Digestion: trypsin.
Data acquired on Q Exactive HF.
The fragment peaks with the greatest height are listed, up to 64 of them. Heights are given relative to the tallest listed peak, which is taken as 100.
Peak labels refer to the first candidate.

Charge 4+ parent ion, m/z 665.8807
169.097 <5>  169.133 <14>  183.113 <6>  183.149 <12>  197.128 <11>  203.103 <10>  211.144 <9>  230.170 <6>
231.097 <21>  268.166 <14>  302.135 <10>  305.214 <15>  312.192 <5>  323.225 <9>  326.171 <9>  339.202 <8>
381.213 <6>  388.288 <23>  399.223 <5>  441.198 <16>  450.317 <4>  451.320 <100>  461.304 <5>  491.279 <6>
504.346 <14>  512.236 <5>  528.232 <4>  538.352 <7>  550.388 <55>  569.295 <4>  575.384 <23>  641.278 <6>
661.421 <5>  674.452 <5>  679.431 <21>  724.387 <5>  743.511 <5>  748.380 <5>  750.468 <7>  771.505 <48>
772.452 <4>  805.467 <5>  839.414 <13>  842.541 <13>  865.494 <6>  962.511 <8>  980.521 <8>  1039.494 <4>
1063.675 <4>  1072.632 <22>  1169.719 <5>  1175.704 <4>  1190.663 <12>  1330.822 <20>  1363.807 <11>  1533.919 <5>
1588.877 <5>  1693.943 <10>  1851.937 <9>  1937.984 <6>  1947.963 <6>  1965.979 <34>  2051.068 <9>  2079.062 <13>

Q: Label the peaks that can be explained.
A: 451.320 (y1 +K[TMTpro]) | 550.388 (y2 +V) | 679.431 (y3 +E) | 750.468 (y4 +A) | 865.494 (y5 +D) | 980.521 (y6 +D) | 1190.663 (y8 +PL) | 1588.877 (y12) | 231.097 (b2 +TE) | 302.135 (b3 +A) | 569.295 (b6 +PVA) | 1072.632 (b8 +AK[TMTpro]) | 661.421 (y3-H2O) | 962.511 (y6-H2O) | 203.103 (a2) | 268.166 (internal-APV) | 312.192 (internal-PLT) | 326.171 (internal-PLD) | 339.202 (internal-APVA) | 399.223 (internal-PLTS) | 441.198 (internal-PLDD) | 512.236 (internal-PLDDA) | 575.384 (internal-AAK[TMTpro]) | 641.278 (internal-PLDDAE) | 674.452 (internal-VAAK[TMTpro]) | 771.505 (internal-PVAAK[TMTpro]) | 305.214 (cleaved tag)

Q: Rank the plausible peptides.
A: TEAPVAAK[TMTpro]PLTSPLDDAEVK[TMTpro]
Estimated confidence: 99%

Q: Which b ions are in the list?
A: b2, b3, b6 and b8.

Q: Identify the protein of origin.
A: Vesicle-associated membrane protein-associated protein B (Vapb, Q9Z269), residues 148 to 167.

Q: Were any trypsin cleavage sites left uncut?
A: Zero.